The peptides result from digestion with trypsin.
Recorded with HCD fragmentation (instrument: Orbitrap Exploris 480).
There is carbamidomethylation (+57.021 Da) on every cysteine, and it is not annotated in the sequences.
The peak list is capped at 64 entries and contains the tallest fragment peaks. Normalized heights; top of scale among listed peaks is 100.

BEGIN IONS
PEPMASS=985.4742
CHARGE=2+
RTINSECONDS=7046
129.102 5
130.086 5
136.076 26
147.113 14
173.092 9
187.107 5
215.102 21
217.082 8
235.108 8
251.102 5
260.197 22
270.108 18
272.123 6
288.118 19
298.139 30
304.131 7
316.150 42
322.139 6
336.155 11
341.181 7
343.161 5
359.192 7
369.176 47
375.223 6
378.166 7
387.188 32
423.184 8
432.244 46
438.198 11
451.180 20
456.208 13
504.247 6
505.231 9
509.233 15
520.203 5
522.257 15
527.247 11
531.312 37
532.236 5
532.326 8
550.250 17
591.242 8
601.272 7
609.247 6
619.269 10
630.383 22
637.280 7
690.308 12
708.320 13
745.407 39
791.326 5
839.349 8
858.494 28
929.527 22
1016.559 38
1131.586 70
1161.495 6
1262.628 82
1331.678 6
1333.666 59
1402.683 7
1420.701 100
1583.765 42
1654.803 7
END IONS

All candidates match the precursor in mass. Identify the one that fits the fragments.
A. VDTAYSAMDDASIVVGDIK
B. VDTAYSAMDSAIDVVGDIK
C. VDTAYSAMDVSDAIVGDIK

The peptide is VDTAYSAMDSAIDVVGDIK (B). A count of matched b and y ions gives 20 for A, 22 for B and 19 for C.

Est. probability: 99%
Fragment annotation: 129.10 = y1-H2O, 130.09 = y1-NH3, 136.08 = Imm-Y, 147.11 = y1, 173.09 = int(TA), 187.11 = a2, 215.10 = b2, 217.08 = int(DT), 235.11 = int(AY), 251.10 = int(YS), 260.20 = y2, 270.11 = int(DTA-H2O), 272.12 = int(VGD), 288.12 = int(DTA), 298.14 = b3-H2O, 304.13 = int(AYS-H2O), 316.15 = b3, 322.14 = int(AYS), 336.16 = int(TAY), 359.19 = a4, 369.18 = b4-H2O, 375.22 = y3, 387.19 = b4, 423.18 = int(TAYS), 432.24 = y4, 451.18 = int(DTAY), 522.26 = a5, 531.31 = y5, 532.24 = b5-H2O, 550.25 = b5, 619.27 = b6-H2O, 630.38 = y6, 637.28 = b6, 690.31 = b7-H2O, 708.32 = b7, 745.41 = y7, 858.49 = y8, 929.53 = y9, 1016.56 = y10, 1131.59 = y11, 1262.63 = y12, 1333.67 = y13, 1402.68 = y14-H2O, 1420.70 = y14, 1583.77 = y15, 1654.80 = y16